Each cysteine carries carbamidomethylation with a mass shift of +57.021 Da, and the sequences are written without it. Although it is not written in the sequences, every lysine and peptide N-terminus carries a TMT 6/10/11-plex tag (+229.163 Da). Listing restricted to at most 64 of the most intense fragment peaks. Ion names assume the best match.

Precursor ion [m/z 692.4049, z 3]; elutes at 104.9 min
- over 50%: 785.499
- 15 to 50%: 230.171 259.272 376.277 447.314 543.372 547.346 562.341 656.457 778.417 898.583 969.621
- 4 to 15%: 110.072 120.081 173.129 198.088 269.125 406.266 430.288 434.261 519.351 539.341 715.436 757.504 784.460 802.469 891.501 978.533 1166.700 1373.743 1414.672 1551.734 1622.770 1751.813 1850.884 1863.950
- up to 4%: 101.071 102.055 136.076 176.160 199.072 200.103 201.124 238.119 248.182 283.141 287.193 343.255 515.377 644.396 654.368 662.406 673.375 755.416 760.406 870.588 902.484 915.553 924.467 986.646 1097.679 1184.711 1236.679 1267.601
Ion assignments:
mz,ion
101.071,imm. Q
102.055,imm. E
173.129,int(SL-CO)
200.103,int(AQ)
201.124,int(SL)
230.171,whole tag
343.255,b1
376.277,y1
430.288,b2
447.314,y2
515.377,a3
543.372,b3
562.341,y3
656.457,b4
673.375,y4-H2O
757.504,a5
760.406,y5-H2O
778.417,y5
785.499,b5
870.588,a6
891.501,y6
898.583,b6
969.621,b7
978.533,y7
1097.679,b8
1166.700,b9-H2O
1184.711,b9
Top hit: LSLIELAQSISEN[+0.9840]AK
ID confidence: secure
Modified residues: deamidation on N13 | Measured neutral mass: 2074.193 Da | Residues the ladder does not order: S11-E12

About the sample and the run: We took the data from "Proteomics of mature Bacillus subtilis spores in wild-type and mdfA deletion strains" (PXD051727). The sample comes from Bacillus subtilis PY79. Recorded for this sample: strain: PY79; material: mature spores; extract: high pH reversed-phase peptide fraction; fraction: 5. Cleavage enzyme: trypsin. Source instrument: Orbitrap Fusion.